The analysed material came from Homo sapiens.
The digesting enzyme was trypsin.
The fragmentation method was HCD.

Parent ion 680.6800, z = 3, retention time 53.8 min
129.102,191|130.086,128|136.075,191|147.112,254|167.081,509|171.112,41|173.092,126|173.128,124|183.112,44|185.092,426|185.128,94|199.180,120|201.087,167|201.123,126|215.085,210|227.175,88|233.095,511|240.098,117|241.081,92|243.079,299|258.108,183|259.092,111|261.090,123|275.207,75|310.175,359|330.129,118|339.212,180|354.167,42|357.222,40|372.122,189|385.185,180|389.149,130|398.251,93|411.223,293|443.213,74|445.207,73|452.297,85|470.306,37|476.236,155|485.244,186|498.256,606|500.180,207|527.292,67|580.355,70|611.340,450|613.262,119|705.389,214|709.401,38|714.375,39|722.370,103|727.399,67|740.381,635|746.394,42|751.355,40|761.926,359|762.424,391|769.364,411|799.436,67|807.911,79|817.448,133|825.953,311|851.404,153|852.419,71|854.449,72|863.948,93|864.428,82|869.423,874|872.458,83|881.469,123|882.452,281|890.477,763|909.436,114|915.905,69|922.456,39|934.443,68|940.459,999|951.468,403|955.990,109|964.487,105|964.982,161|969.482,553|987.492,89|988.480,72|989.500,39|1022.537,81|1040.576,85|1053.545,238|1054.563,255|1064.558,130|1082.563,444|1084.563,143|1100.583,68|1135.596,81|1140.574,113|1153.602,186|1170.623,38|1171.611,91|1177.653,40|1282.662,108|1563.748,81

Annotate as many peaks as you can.
147.112 -> y(1) +K | 310.175 -> y(2) +Y | 411.223 -> y(3) +T | 498.256 -> y(4) +S | 611.340 -> y(5) +L | 740.381 -> y(6) +E | 869.423 -> y(7) +E | 940.459 -> y(8) +A | 1053.545 -> y(9) +L | 1140.574 -> y(10) +S | 705.389 -> y(12) 2+ +RL | 761.926 -> y(13) 2+ +L | 825.953 -> y(14) 2+ +Q | 890.477 -> y(15) 2+ +E | 955.990 -> y(16) 2+ +M | 261.090 -> b(2) +EM | 987.492 -> b(8) | 1100.583 -> b(9) +L | 1171.611 -> b(10) +A | 129.102 -> y(1)-H2O | 130.086 -> y(1)-NH3 | 722.370 -> y(6)-H2O | 922.456 -> y(8)-H2O | 817.448 -> y(14)-NH3 2+ | 881.469 -> y(15)-H2O 2+ | 243.079 -> b(2)-H2O | 372.122 -> b(3)-H2O | 500.180 -> b(4)-H2O | 613.262 -> b(5)-H2O | 769.364 -> b(6)-H2O | 385.185 -> b(6)-H2O 2+ | 882.452 -> b(7)-H2O | 969.482 -> b(8)-H2O | 485.244 -> b(8)-H2O 2+ | 1082.563 -> b(9)-H2O | 1153.602 -> b(10)-H2O | 233.095 -> a(2) | 173.092 -> internal AE-CO | 173.128 -> internal LS-CO | 183.112 -> internal LS-H2O | 185.128 -> internal LA | 201.087 -> internal AE | 201.123 -> internal LS | 240.098 -> internal EQ-H2O | 241.081 -> internal EE-H2O | 258.108 -> internal EQ | 259.092 -> internal EE | 330.129 -> internal AEE | 339.212 -> internal RLS-H2O | 357.222 -> internal RLS | 389.149 -> internal MEQ | 398.251 -> internal QLR | 443.213 -> internal LAEE | 470.306 -> internal LRLS | 527.292 -> internal EQLR | 136.075 -> immonium Y | 762.424 -> y(13) 2+ isotope

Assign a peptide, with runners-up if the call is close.
EMEQLRLSLAEELSTYK (high)

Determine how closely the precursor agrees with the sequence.
The m/z calculates to 680.6821, so the error is -3.1 ppm.

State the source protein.
Syncoilin (SYNC, Q9H7C4), residues 437 to 453.